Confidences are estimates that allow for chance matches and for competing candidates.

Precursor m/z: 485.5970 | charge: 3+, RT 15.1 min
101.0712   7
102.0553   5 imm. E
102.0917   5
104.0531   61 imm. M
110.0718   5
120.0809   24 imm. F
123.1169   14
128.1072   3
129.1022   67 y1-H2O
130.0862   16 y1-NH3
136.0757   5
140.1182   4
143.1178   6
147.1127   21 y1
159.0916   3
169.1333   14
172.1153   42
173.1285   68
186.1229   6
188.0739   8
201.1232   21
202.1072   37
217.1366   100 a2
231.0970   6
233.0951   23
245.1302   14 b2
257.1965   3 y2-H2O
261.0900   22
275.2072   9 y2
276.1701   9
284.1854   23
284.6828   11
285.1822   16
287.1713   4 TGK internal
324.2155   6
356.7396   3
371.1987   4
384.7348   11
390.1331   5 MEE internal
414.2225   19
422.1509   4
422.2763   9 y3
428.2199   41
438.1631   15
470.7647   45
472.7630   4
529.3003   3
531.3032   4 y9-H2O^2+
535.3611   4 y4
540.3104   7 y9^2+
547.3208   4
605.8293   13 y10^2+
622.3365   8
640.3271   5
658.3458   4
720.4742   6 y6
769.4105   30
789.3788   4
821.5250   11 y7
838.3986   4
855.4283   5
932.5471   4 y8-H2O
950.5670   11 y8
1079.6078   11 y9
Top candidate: MIMEETGKIFKK
Assignment confidence: near certain
Formula: C65H111N15O18S2; Mass error: +1.3 ppm; Matched intensity: 41%; Bonds covered: 9 of 11; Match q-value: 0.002; Taxon: Homo sapiens; Precursor neutral mass: 1453.769 Da; Order not shown by the fragments: M1-I2, G7-K8

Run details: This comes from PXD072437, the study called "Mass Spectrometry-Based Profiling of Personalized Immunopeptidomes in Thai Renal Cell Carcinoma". Sample organism: Homo sapiens. Sample conditions: material: kidney tumour tissue; clinical group: renal cell carcinoma; extract: HLA class I immunopeptides (W6/32 immunoprecipitation); fraction: 3. Which protease was used? None; the peptides were measured undigested. Instrument used: Q Exactive HF.